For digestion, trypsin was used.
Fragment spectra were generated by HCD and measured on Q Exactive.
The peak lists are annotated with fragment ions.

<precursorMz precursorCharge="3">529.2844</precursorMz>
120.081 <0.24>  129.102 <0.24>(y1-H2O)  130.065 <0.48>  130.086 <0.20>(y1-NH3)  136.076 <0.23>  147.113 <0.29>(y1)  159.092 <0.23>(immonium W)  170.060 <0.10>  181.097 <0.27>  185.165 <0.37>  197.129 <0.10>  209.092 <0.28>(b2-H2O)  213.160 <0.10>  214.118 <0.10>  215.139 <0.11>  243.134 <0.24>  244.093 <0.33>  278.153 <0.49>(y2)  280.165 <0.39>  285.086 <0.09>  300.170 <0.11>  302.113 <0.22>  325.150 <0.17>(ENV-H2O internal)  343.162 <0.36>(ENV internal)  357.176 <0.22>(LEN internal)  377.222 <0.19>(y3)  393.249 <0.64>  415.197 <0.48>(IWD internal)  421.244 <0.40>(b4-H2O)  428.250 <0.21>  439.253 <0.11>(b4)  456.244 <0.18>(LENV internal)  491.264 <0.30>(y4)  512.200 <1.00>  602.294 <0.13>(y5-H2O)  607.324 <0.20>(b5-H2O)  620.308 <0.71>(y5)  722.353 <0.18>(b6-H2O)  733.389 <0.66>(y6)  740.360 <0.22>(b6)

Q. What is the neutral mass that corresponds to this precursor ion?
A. Result 1584.831 Da; calc: (m/z − 1.00728) × 3.

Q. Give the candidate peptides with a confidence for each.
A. EPVIWDILENVMK
ID confidence: 99%

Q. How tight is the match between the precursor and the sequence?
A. +5.8 ppm, based on a calculated m/z of 529.2813.

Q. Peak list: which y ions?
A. y1, y2, y3, y4, y5 and y6.

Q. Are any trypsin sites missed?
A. Missed sites: 0.

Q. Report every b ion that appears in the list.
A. b4 and b6.